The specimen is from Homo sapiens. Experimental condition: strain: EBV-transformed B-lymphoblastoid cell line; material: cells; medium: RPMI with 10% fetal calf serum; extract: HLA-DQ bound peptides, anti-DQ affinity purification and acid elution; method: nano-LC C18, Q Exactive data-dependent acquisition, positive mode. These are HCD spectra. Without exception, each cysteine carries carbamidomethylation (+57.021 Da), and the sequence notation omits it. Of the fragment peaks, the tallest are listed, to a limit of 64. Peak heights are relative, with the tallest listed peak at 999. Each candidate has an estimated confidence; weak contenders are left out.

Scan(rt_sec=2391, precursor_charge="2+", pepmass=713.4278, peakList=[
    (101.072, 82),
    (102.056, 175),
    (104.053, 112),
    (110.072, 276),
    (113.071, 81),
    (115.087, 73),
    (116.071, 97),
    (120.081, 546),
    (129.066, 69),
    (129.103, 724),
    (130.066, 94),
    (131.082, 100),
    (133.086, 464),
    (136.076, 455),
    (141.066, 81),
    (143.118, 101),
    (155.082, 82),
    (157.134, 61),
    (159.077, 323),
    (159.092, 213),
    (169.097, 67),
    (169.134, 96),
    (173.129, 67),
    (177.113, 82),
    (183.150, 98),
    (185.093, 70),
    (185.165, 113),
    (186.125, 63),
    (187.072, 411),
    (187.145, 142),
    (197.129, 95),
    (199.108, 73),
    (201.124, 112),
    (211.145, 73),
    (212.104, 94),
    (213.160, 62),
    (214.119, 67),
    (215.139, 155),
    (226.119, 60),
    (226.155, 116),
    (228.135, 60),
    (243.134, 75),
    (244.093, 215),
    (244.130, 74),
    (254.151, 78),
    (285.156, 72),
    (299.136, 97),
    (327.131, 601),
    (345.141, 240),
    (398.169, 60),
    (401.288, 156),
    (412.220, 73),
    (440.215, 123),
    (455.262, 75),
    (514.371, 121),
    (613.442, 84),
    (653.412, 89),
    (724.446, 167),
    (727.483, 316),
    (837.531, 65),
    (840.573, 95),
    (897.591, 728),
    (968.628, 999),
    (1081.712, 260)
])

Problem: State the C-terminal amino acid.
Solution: L/I = leucine or isoleucine.

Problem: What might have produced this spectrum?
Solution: DAGTIAGLNVLRII (confidence 0.99)

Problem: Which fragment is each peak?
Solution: 968.63 y9, 897.59 y8, 327.13 b4-H2O, 187.07 b2, 159.08 a2, 727.48 y6, 1081.71 y10, 345.14 b4, 244.09 b3, 401.29 y3, 215.14 int TI, 187.15 int TI-CO, 440.22 b5-H2O, 514.37 y4, 185.17 int VL-CO, 840.57 y7, 197.13 int TI-H2O, 613.44 y5, 101.07 int AG-CO, 285.16 int GLN, 129.07 int AG, 214.12 int NV, 186.13 int NV-CO, 213.16 int VL, 228.14 int LN

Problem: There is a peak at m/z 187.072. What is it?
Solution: m/z 187.072 represents b2, namely the first 2 residues (DA), charge 1+.

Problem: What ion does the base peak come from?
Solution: The identity of the m/z 968.628 peak is y9: the last 9 residues (AGLNVLRII), charge 1+.